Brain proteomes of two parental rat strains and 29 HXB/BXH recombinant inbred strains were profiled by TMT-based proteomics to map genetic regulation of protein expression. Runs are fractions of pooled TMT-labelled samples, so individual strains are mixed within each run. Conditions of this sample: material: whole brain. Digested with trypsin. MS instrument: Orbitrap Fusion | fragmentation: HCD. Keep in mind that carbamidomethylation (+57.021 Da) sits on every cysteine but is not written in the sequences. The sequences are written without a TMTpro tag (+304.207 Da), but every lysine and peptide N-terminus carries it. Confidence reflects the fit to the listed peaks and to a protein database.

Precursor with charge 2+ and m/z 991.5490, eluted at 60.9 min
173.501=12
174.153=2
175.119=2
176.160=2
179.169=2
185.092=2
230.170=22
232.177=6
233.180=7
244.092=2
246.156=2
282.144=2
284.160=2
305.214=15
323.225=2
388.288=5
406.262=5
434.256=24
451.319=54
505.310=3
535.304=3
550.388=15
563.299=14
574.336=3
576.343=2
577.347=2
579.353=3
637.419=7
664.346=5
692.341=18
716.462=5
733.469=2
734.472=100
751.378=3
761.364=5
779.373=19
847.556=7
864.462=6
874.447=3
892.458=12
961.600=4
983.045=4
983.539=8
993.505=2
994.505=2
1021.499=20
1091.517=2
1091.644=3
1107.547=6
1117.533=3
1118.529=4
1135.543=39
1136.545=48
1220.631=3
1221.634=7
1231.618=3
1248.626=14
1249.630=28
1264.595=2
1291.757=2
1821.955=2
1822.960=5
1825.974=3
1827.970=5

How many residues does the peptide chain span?
12 residues in total.

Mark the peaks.
| m/z | ion |
|---|---|
| 451.32 | y1 |
| 550.39 | y2 |
| 637.42 | y3 |
| 734.47 | y4 |
| 847.56 | y5 |
| 961.60 | y6 |
| 434.26 | b1 |
| 563.30 | b2 |
| 692.34 | b3 |
| 779.37 | b4 |
| 892.46 | b5 |
| 1021.50 | b6 |
| 1135.54 | b7 |
| 1248.63 | b8 |
| 716.46 | y4-H2O |
| 761.36 | b4-H2O |
| 874.45 | b5-H2O |
| 1117.53 | b7-H2O |
| 406.26 | a1 |
| 535.30 | a2 |
| 664.35 | a3 |
| 751.38 | a4 |
| 864.46 | a5 |
| 993.51 | a6 |
| 1107.55 | a7 |
| 1220.63 | a8 |
| 983.05 | parent-NH3^2 |
| 185.09 | PS internal |
| 244.09 | EN internal |
| 284.16 | PSV internal |
| 305.21 | cleaved tag |
| 983.54 | parent-NH3^2 isotope |
| 1136.55 | b7 isotope |

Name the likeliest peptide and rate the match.
EEESLENIPSVK
Match probability: 0.99
Other contenders: -

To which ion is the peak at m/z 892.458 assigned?
The peak at m/z 892.458 is b5: the first 5 residues (EEESL), charge 1+.